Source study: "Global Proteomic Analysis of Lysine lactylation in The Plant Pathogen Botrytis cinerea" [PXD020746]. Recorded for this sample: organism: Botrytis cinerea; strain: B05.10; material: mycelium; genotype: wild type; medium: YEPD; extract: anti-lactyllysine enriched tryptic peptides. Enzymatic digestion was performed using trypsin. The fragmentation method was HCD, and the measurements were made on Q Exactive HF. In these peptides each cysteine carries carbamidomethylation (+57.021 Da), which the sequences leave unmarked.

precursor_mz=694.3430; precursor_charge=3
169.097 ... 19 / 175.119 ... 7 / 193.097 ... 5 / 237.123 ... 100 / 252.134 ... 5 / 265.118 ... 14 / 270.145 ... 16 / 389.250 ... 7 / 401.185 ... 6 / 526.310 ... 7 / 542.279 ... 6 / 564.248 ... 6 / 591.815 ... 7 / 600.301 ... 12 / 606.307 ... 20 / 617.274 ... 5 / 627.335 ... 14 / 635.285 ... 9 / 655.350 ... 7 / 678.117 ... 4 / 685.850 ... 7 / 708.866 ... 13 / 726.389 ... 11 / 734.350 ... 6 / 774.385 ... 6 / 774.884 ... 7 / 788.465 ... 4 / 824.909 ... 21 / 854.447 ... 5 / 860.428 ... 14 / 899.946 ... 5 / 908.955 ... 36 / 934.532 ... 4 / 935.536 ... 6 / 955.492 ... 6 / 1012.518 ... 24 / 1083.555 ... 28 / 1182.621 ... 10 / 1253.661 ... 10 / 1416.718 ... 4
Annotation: y1 (175.119), y2 (389.250), y3 (526.310), y4 (655.350), y5 (726.389), y6 (854.447), y7 (955.492), y8 (1012.518), y9 (1083.555), y9++ (542.279), y10 (1182.621), y10++ (591.815), y11 (1253.661), y11++ (627.335), y12 (1416.718), y12++ (708.866), y13++ (774.385), y14++ (824.909), y15++ (860.428), y16++ (908.955), y16+++ (606.307), b2 (265.118), y16-H2O++ (899.946), a2 (237.123), int. PA (169.097), int. PAT-H2O (252.134), int. PAT (270.145), int. PATM (401.185), int. PATMY (564.248), int. PATMYA (635.285), y13++ M+1 (774.884)
Top candidate: TYPATMYAVAGTQAEHK[hydroxyisobutyryl]R
Certainty: 90%
Next best: n/a
Formula: C91H141N25O29S; Mass error: +1.2 ppm; Bond coverage: 16 of 17; Residues whose order the peaks leave open: T1-Y2